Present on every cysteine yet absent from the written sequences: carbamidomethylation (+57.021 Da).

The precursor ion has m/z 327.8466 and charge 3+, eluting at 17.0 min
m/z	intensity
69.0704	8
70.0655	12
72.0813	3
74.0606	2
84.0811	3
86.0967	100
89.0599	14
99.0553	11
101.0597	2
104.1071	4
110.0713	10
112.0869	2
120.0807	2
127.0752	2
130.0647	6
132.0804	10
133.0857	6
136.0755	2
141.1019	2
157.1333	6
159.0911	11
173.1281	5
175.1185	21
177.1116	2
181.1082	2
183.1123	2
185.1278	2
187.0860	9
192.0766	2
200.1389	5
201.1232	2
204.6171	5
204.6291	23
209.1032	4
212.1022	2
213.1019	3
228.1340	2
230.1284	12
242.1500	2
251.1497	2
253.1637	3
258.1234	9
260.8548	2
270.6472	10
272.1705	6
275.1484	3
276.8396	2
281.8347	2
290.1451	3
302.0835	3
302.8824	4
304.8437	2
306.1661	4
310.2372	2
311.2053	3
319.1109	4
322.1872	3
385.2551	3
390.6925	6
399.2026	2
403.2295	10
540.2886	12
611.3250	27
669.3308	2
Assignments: 175.1185 (y1), 290.1451 (y2), 403.2295 (y3), 540.2886 (y4), 270.6472 (y4^2), 611.3250 (y5), 306.1661 (y5^2), 399.2026 (y6^2), 185.1278 (b2), 390.6925 (y6-NH3^2), 157.1333 (a2), 181.1082 (AH-CO internal), 209.1032 (AH internal), 230.1284 (AW-CO internal), 251.1497 (HL internal), 258.1234 (AW internal), 322.1872 (AHL internal), 86.0967 (immonium L/I), 110.0713 (immonium H), 112.0869 (immonium R-NH3), 159.0911 (immonium W)
Suggested sequence: IAWAHLDR
Estimated probability: 99%
Close rivals: none in contention
Mods: none | Chemical formula: C45H68N14O11 | Calculated mass: 980.5192 Da | Backbone bonds with an ion: 6 of 7 | Taxon: Mus musculus

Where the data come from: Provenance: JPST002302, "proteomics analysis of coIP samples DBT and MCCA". organism=Mus musculus. Conditions of this sample: genotype: wild type; treatment: IgG control pull-down. The peptides result from digestion with trypsin. MS/MS on Q Exactive, fragmentation by HCD.